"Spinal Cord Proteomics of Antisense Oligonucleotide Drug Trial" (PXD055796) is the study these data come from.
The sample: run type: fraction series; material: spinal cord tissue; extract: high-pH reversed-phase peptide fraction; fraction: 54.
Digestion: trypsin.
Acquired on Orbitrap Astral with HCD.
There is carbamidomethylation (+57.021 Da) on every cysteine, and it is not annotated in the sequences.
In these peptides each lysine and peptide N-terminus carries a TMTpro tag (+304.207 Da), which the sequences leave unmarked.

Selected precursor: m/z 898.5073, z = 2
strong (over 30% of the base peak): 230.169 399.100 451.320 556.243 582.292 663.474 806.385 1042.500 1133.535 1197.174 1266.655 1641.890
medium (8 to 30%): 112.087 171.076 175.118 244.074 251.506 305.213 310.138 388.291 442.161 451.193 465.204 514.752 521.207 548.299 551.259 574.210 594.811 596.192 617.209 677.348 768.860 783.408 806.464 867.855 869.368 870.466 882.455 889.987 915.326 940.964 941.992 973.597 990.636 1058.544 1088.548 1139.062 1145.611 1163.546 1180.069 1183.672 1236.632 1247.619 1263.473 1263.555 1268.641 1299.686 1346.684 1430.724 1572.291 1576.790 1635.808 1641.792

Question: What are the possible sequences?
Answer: NEEEVNNLVK (0.98)

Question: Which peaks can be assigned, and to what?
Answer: 451.320 y1 +K; 663.474 y3 +LV; 990.636 y6 +VNN; 548.299 b2 +NE; 677.348 b3 +E; 806.385 b4 +E; 1133.535 b7 +VNN; 973.597 y6-NH3; 889.987 precursor-NH3²⁺; 305.213 whole tag

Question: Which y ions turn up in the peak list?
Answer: y1, y3 and y6.

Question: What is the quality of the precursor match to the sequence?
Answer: m/z calculated: 898.5059. Resulting error: +1.5 ppm.

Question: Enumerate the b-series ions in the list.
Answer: b2, b3, b4 and b7.

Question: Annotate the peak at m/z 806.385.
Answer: It is b4 at m/z 806.385: the first 4 residues (NEEE), charge 1+.